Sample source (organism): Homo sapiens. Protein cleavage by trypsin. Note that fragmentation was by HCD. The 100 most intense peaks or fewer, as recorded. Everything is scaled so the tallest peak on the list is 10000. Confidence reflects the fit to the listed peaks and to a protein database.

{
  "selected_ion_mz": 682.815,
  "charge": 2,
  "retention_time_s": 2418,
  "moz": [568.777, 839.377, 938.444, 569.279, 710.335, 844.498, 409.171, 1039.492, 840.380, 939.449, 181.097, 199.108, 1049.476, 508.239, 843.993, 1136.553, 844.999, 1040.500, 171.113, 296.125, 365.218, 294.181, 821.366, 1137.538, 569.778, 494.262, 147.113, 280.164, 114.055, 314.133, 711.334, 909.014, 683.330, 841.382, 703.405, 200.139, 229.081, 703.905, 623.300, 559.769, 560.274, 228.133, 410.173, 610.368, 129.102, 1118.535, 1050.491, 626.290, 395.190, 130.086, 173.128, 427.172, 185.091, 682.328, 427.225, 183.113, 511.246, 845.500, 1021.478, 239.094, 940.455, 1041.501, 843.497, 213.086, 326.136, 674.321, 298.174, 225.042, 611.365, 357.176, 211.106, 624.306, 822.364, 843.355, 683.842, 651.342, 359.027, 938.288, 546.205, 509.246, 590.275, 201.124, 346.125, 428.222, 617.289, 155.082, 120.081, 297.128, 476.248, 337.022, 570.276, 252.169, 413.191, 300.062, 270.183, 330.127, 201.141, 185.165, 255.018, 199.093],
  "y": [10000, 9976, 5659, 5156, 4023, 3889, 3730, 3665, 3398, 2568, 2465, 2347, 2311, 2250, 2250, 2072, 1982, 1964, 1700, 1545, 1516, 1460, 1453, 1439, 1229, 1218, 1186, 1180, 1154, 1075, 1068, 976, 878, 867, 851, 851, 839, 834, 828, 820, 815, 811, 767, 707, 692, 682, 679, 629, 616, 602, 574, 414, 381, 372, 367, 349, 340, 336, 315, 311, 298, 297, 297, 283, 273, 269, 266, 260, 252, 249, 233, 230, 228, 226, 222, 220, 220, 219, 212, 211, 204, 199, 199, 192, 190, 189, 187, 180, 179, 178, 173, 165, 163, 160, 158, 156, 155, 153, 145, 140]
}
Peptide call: (ac)-ADPTVESEEAFK
Est. probability: 0.99
Formula: C59H89N13O24
Calculated monoisotopic mass: 1363.6143 Da
Species: Homo sapiens
Order not fixed by the main ion series: none
Peak assignments: 114.055 b1, 120.081 F immonium, 129.102 y1-H2O, 130.086 y1-NH3, 147.113 y1, 171.113 internal PT-CO, 173.128 internal TV-CO, 181.097 internal PT-H2O, 183.113 internal TV-H2O, 185.091 internal DP-CO, 199.108 internal PT, 201.124 internal TV, 213.086 internal DP, 229.081 b2, 280.164 internal PTV-H2O, 294.181 y2, 296.125 internal DPT-H2O, 297.128 internal DPT-H2O isotope, 298.174 internal PTV, 314.133 internal DPT, 326.136 b3, 330.127 internal EEA, 346.125 internal ESE, 365.218 y3, 409.171 b4-H2O, 410.173 b4-H2O isotope, 476.248 y4-H2O, 494.262 y4, 508.239 b5-H2O, 509.246 b5-H2O isotope, 511.246 y9-H2O^2, 559.769 y10-H2O^2, 560.274 y10-H2O^2 isotope, 568.777 y10^2, 569.279 y10^2 isotope, 569.778 y10^2 2nd isotope, 570.276 y10^2 3rd isotope, 617.289 y11-H2O^2, 623.300 y5, 624.306 y5 isotope, 626.290 y11^2, 710.335 y6, 711.334 y6 isotope, 821.366 y7-H2O, 822.364 y7-H2O isotope, 839.377 y7, 840.380 y7 isotope, 841.382 y7 2nd isotope, 938.444 y8, 939.449 y8 isotope, 940.455 y8 2nd isotope, 1021.478 y9-H2O, 1039.492 y9, 1040.500 y9 isotope, 1041.501 y9 2nd isotope, 1118.535 y10-H2O, 1136.553 y10